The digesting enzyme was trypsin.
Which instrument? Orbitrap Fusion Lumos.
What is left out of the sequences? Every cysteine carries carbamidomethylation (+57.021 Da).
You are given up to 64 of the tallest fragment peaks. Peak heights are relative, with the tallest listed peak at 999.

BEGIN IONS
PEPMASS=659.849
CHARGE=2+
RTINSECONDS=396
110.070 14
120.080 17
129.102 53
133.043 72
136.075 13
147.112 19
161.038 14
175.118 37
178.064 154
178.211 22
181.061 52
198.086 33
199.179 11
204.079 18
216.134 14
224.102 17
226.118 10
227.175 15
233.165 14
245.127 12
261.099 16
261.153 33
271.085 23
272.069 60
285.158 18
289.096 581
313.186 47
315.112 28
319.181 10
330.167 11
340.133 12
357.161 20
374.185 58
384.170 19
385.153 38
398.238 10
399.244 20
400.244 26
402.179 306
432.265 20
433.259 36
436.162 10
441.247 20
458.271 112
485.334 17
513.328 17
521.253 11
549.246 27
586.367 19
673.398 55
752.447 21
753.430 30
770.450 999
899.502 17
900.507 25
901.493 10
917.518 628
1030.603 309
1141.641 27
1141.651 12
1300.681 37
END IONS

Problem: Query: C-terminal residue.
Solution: Residue: arginine (R).

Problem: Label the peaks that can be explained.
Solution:
* 175.118 = y1+
* 458.271 = y4+
* 586.367 = y5+
* 673.398 = y6+
* 770.450 = y7+
* 917.518 = y8+
* 1030.603 = y9+
* 289.096 = b2+
* 402.179 = b3+
* 549.246 = b4+
* 245.127 = y2-NH3+
* 441.247 = y4-NH3+
* 752.447 = y7-H2O+
* 753.430 = y7-NH3+
* 899.502 = y8-H2O+
* 1141.641 = y10-NH3+
* 271.085 = b2-H2O+
* 272.069 = b2-NH3+
* 384.170 = b3-H2O+
* 385.153 = b3-NH3+
* 133.043 = a1+
* 261.099 = a2+
* 374.185 = a3+
* 521.253 = a4+
* 216.134 = int(SK)
* 313.186 = int(PSK)
* 120.080 = Imm-F

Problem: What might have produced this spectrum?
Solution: CQIFPSKPVSR
Match confidence: secure, 99%